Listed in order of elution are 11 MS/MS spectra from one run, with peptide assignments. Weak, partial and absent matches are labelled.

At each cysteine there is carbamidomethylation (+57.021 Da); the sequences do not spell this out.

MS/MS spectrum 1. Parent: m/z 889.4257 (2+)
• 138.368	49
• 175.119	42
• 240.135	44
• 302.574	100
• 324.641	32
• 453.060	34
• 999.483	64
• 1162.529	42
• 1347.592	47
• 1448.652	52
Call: GSLATGQYTTSSVDYAR with an M+1 precursor
Reliability: probable
Mods: none; Calculated mass: 1775.8326 Da; Share of listed intensity explained: 57%; Bonds covered: 5 of 16
Fragment assignments: y1 175.119 | b3-H2O 240.135 | y9 999.483 | y10 1162.529 | y12 1347.592 | y13 1448.652

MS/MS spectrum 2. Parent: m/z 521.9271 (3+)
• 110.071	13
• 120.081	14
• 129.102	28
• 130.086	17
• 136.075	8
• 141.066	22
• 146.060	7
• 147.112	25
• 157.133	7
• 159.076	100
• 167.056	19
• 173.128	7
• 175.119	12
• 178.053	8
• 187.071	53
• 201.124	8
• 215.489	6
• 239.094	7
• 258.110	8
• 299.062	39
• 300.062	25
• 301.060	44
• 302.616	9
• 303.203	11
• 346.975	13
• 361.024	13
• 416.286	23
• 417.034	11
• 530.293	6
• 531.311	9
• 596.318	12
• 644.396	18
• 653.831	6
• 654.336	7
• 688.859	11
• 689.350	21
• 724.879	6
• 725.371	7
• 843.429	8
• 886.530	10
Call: DAADDW(kyn)NKLDLGVK
Reliability: probable
Mods: oxidation to kynurenine on W6; Calculated mass: 1562.7577 Da; Share of listed intensity explained: 53%; Bonds covered: 10 of 13
Fragment assignments: y1-H2O 129.102 | y1-NH3 130.086 | y1 147.112 | a2 159.076 | b2 187.071 | b3 258.110 | y3 303.203 | y4 416.286 | y9-NH3^2 530.293 | y5 531.311 | y10^2 596.318 | y6 644.396 | y11^2 653.831 | y11^2 iso1 654.336 | y12^2 689.350 | y13^2 724.879 | y8 886.530

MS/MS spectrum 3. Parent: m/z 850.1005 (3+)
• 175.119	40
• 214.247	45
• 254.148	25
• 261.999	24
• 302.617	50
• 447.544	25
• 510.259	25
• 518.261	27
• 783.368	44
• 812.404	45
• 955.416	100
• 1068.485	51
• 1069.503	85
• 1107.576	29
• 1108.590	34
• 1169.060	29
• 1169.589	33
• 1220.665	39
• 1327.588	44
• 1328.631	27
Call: LPTVPRPNMTICVLGDQHDLDR with an M+1 precursor
Reliability: probable
Mods: only the fixed ones; Calculated mass: 2546.2734 Da; Share of listed intensity explained: 49%; Bonds covered: 8 of 21
Fragment assignments: y1 175.119 | y4 518.261 | y6 783.368 | y8 955.416 | y9 1068.485 | b10 1107.576 | y20^2 1169.060 | b11 1220.665 | y11 1327.588

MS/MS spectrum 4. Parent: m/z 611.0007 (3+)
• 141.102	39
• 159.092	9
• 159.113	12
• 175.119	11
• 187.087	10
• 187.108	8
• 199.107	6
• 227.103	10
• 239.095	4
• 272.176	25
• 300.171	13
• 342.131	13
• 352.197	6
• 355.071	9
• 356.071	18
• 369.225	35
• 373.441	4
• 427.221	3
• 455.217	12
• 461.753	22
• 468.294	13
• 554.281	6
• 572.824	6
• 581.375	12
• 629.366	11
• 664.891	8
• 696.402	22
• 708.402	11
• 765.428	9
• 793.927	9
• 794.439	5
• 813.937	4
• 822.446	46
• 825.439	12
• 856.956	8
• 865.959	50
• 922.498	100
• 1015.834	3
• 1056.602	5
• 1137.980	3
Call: VSGGNSALAEVVNSLTRR with an M+1 precursor
Reliability: confident
Mods: none; Calculated mass: 1828.9755 Da; Share of listed intensity explained: 32%; Bonds covered: 9 of 17
Fragment assignments: a2 159.113 | y1 175.119 | b2 187.108 | y10^2 572.824 | y11^2 629.366 | y12^2 664.891 | y13^2 708.402 | y14^2 765.428 | y15^2 793.927 | y16-NH3^2 813.937 | y16^2 822.446 | y17-H2O^2 856.956 | y17^2 865.959

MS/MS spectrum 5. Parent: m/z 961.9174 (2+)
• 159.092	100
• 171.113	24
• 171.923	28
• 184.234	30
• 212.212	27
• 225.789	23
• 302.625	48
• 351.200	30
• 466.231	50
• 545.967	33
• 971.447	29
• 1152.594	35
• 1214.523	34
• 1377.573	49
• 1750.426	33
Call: EMWVYAGDGEGYVN(deam)GFK
Reliability: probable
Mods: deamidation on N14; Calculated mass: 1921.8193 Da; Share of listed intensity explained: 51%; Bonds covered: 5 of 16
Fragment assignments: immonium W 159.092 | y3 351.200 | y4 466.231 | y9 971.447 | y12 1214.523 | y13 1377.573

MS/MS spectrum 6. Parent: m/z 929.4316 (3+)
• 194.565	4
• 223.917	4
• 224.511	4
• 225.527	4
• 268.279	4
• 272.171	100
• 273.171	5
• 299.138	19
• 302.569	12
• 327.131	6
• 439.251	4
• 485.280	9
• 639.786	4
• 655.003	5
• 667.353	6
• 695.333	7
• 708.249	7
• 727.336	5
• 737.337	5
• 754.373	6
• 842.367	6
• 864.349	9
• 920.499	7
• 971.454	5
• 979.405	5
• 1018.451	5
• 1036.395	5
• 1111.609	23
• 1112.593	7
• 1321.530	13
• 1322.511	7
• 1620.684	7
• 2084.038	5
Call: YYSPALQAWLGDLGDGVHDGGPEDPR with an M+1 precursor
Reliability: possible
Fragment assignments: y2 272.171 | a2 299.138 | b2 327.131 | PALQAW internal 667.353 | b6 695.333 | y7 727.336 | y8 842.367 | y9 979.405

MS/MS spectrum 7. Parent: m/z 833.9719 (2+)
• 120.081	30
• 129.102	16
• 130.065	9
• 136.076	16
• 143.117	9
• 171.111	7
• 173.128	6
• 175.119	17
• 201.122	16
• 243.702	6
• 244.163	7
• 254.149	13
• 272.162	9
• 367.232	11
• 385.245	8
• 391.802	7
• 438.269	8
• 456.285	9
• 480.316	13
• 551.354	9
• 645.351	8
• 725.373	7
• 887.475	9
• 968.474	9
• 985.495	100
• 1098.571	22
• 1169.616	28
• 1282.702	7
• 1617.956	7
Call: LASLLAIPQN(deam)VLEER
Reliability: likely
Runners-up: LASLLAIPQ(deam)NVLEER (unlikely)
Fragment assignments for the leading candidate: SL-CO internal 173.128 | y1 175.119 | SL internal 201.122 | a3 244.163 | b3-H2O 254.149 | b3 272.162 | b4-H2O 367.232 | b4 385.245 | b5-H2O 480.316 | b6-H2O 551.354 | y5 645.351 | y8-NH3 968.474 | y8 985.495 | y9 1098.571 | y10 1169.616 | y11 1282.702

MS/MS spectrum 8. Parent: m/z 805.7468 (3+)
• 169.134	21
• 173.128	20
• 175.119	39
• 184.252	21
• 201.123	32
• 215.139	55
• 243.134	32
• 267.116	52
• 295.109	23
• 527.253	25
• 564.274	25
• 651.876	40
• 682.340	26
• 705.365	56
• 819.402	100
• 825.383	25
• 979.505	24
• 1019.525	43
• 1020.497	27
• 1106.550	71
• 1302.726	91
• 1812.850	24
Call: ELAAEDPVVEAAISSINPAAYQR with an M+1 precursor
Reliability: probable
Mods: none; Calculated mass: 2413.2125 Da; Share of listed intensity explained: 54%; Bonds covered: 7 of 22
Fragment assignments: IS-CO internal 173.128 | y1 175.119 | IS internal 201.123 | a2 215.139 | b2 243.134 | y6 705.365 | y7 819.402 | b8 825.383 | y9 1019.525 | y10 1106.550

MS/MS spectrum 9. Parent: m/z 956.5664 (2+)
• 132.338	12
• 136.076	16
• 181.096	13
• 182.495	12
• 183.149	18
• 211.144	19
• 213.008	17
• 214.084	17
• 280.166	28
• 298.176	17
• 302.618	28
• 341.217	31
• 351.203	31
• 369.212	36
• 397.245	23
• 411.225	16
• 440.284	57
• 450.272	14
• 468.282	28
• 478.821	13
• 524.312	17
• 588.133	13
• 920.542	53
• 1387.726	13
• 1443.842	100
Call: APSLVPLAEIPTVSLLYK with an M+1 precursor
Reliability: possible
Fragment assignments: immonium Y 136.076 | PL-CO internal 183.149 | PL internal 211.144 | PSL-H2O internal 280.166 | PSL internal 298.176 | a4 341.217 | b4-H2O 351.203 | b4 369.212 | PSLV internal 397.245 | PLAE internal 411.225 | a5 440.284 | b5-H2O 450.272 | b5 468.282 | y8 920.542 | y13 1443.842

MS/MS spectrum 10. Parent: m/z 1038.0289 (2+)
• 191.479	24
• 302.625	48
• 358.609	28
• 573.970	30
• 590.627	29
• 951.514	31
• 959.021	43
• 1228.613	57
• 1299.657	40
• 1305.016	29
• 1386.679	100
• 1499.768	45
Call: NAFELLSAYDELVTLGYR with an M+1 precursor
Reliability: possible
Fragment assignments: y10 1228.613 | y11 1299.657 | y12 1386.679 | y13 1499.768

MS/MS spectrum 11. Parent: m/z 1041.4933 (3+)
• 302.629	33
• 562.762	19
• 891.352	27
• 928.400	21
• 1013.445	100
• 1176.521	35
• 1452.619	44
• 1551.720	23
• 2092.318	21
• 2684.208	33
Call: LQEDDLVDIGVDGSLVEFYPNFEGYMR with an M+2 precursor
Reliability: possible
Fragment assignments: y8 1013.445 | y9 1176.521 | y11 1452.619 | y12 1551.720

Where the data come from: The sample is from Aspergillus brasiliensis CBS 101740. Sample conditions: strain: CBS 101740; material: conidia; treatment: pulsed light; dose: 1.24 J/cm2. Proteins were digested with trypsin. The experiment used Q Exactive HF as its mass spectrometer.